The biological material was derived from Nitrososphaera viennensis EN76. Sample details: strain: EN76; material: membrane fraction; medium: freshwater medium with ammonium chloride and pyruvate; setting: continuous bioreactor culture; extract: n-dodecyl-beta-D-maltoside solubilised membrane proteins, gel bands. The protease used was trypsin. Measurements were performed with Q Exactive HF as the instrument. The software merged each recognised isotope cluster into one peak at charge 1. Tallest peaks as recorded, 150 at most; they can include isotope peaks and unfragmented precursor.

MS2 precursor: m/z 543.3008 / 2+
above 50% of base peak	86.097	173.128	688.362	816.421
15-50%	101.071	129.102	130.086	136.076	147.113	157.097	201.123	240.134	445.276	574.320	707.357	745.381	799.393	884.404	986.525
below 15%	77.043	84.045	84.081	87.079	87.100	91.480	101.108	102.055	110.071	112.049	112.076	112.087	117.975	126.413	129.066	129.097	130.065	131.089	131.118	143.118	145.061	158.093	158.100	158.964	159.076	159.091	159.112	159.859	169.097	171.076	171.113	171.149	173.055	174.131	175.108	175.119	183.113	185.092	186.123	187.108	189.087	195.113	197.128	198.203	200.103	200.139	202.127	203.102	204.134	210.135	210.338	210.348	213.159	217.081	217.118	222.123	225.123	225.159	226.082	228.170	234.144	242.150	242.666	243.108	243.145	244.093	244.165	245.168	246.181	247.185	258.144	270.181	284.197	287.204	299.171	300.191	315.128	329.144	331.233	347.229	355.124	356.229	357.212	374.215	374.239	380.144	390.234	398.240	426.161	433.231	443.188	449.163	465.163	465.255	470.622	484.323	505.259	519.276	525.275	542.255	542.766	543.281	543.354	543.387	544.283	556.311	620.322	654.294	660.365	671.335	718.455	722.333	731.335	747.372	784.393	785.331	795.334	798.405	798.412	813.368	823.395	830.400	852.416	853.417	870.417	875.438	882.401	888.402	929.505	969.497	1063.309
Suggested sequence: VGLQNEAQVK, confident
Mods: none | Precursor mass error: -0.6 ppm | Share of listed intensity explained: 50% | Protein: CoA-binding protein (NVIE_003120, A0A060HMT2) | Residues: 80-89 | Taxon: Nitrososphaera viennensis
Annotated peaks: imm(E-H2O) 84.05, imm(K-NH3) 84.08, imm(L/I) 86.10, imm(L/I) isotope 87.10, imm(Q) 101.07, imm(K) 101.11, imm(E) 102.06, a2 129.10, y1-NH3 130.09, y1-NH3 isotope 131.09, internal GL-CO 143.12, y1 147.11, b2 157.10, b2 isotope 158.10, internal GL 171.11, internal AQ 200.10, internal NE-H2O 226.08, y2-H2O 228.17, internal LQ 242.15, internal QN 243.11, internal NE 244.09, y2 246.18, y2 isotope 247.19, b3 270.18, internal GLQ 299.17, internal NEA 315.13, internal EAQ 329.14, y3-H2O 356.23, y3-NH3 357.21, y3 374.24, b4 398.24, internal QNEA 443.19, y4 445.28, y8++ 465.26, y5-H2O 556.31, y5 574.32, y6-NH3 671.34, y6 688.36, y7-H2O 798.41, y7-NH3 799.39, y7 816.42, b8-NH3 823.40, y8 929.51, y9-NH3 969.50, y9 986.53